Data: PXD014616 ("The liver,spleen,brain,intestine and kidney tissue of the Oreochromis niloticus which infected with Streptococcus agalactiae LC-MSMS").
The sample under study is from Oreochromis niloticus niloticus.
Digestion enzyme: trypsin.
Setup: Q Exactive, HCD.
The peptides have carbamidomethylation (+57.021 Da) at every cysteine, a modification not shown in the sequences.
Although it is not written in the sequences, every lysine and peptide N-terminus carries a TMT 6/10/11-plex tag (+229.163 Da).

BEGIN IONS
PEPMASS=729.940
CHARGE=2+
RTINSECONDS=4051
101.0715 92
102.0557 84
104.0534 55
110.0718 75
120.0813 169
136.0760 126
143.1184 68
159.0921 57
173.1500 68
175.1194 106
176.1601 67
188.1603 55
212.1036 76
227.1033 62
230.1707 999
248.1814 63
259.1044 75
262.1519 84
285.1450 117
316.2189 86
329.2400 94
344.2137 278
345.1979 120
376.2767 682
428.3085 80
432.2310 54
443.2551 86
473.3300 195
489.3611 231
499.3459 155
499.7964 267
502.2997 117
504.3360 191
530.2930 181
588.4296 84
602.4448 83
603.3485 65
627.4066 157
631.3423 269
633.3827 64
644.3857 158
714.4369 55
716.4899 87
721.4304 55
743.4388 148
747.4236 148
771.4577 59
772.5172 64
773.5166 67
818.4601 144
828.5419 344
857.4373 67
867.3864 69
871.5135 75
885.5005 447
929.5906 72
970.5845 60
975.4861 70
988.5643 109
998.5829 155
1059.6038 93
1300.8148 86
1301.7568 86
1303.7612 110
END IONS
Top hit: NWTPELLK
ID confidence: 99%
Not ruled out: none
Modifications: only the fixed ones
Explained intensity: 41%
Bond coverage: 6 of 7
From protein: Calpain 7 (CAPN7, I3JI04)
Location: 507-514
Marked peaks: 102.0557 (imm. E); 159.0921 (imm. W); 230.1707 (cleaved tag); 316.2189 (a1); 344.2137 (b1); 376.2767 (y1); 489.3611 (y2); 502.2997 (a2); 530.2930 (b2); 602.4448 (y3); 603.3485 (a3); 631.3423 (b3); 721.4304 (prec-NH3++); 828.5419 (y5); 857.4373 (b5); 929.5906 (y6)
Likely co-fragmented peptide: DSVLVQVLK, charge 2, m/z 729.97; its peaks: 432.2310 (b2); 588.4296 (y3); 644.3857 (b4); 716.4899 (y4); 871.5135 (b6); 970.5845 (b7)